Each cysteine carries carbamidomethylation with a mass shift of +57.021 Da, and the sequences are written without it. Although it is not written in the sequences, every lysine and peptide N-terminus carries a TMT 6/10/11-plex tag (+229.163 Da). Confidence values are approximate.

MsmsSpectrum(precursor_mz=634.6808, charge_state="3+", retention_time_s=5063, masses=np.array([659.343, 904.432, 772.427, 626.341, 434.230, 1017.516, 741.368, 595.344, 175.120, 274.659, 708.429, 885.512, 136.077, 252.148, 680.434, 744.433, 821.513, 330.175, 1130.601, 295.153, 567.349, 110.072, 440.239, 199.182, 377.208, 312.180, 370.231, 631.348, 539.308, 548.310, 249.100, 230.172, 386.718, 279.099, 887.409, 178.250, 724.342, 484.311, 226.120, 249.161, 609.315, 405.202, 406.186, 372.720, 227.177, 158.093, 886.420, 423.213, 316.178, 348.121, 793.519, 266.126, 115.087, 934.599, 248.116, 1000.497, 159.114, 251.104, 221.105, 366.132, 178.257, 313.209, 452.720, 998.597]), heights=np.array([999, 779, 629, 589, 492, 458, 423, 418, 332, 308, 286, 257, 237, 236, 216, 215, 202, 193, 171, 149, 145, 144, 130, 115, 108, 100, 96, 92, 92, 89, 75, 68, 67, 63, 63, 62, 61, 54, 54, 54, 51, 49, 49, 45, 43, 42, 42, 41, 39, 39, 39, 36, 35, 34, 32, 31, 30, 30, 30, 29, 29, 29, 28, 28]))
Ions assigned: 175.12 y1 +R; 312.18 y2 +H; 440.24 y3 +Q; 539.31 y4 +V; 626.34 y5 +S; 741.37 y6 +D; 904.43 y7 +Y; 452.72 y7^2; 1017.52 y8 +I; 1130.60 y9 +L; 377.21 b1 +M(ox); 434.23 b2 +G; 659.34 b4 +PQ; 772.43 b5 +I; 885.51 b6 +L; 998.60 b7 +I; 158.09 y1-NH3; 295.15 y2-NH3; 423.21 y3-NH3; 609.32 y5-NH3; 724.34 y6-NH3; 886.42 y7-H2O; 887.41 y7-NH3; 1000.50 y8-NH3; 370.23 b2-CH4SO; 595.34 b4-CH4SO; 708.43 b5-CH4SO; 821.51 b6-CH4SO; 934.60 b7-CH4SO; 631.35 a4; 744.43 a5; 199.18 IL-CO internal; 226.12 PQ internal; 227.18 IL internal; 251.10 YD-CO internal; 266.13 QH internal; 279.10 YD internal; 348.12 YDS-H2O internal; 366.13 YDS internal; 110.07 immonium H; 136.08 immonium Y; 230.17 tag ion
Best match: M(ox)GPQILIYDSVQHR
Match confidence: 99%
Mass error: +9.1 ppm
Explained intensity: 81%
Neutral mass: 1901.021 Da

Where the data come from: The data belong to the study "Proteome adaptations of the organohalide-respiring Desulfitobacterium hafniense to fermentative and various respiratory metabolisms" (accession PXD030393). Taxonomy: Desulfitobacterium hafniense DCB-2. The sample: strain: DCB-2; material: cells; extract: OFF-Gel peptide fraction; fraction: 10. Cleavage enzyme: trypsin. Spectra from Orbitrap Fusion Lumos, fragmentation method HCD.